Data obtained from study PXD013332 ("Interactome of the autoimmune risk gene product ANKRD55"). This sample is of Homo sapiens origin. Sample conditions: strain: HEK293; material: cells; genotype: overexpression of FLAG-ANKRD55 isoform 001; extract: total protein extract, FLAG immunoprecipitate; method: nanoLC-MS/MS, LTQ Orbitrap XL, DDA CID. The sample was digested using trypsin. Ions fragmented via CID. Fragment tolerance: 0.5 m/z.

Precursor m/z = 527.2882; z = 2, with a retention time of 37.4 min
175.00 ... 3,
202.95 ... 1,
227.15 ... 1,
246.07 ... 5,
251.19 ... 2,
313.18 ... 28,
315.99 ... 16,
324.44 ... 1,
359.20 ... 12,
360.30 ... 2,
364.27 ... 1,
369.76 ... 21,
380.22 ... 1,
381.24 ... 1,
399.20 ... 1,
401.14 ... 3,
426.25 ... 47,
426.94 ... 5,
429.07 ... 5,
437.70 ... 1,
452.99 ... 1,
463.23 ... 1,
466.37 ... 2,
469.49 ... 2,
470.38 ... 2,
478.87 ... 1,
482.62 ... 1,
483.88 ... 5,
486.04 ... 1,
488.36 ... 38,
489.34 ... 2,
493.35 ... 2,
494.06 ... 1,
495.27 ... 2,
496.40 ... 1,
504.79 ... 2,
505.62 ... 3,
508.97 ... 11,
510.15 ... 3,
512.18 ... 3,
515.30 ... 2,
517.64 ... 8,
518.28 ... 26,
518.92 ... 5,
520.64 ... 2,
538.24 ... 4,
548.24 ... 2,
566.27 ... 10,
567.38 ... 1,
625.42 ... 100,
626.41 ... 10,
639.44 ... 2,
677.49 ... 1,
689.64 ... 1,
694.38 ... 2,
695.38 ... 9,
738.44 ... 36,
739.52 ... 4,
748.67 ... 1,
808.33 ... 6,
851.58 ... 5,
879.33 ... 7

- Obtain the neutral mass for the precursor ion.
  The neutral mass is 1052.562 Da, from (m/z − 1.00728) × 2.

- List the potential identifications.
  SDIIHELAR
Est. probability: 99%

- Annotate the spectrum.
  246.07 is y2, 313.18 is y5²⁺, 315.99 is b3, 359.20 is y3, 360.30 is y3 M+1, 369.76 is y6²⁺, 401.14 is a4, 426.25 is y7²⁺, 429.07 is b4, 470.38 is y4-H2O, 483.88 is y8²⁺, 488.36 is y4, 489.34 is y4 M+1, 518.28 is p-H2O²⁺, 538.24 is a5, 566.27 is b5, 567.38 is b5 M+1, 625.42 is y5, 626.41 is y5 M+1, 695.38 is b6, 738.44 is y6, 739.52 is y6 M+1, 808.33 is b7, 851.58 is y7, 879.33 is b8

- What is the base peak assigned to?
  m/z 625.42 is assigned as y5, that is, the last 5 residues (HELAR), charge 1+.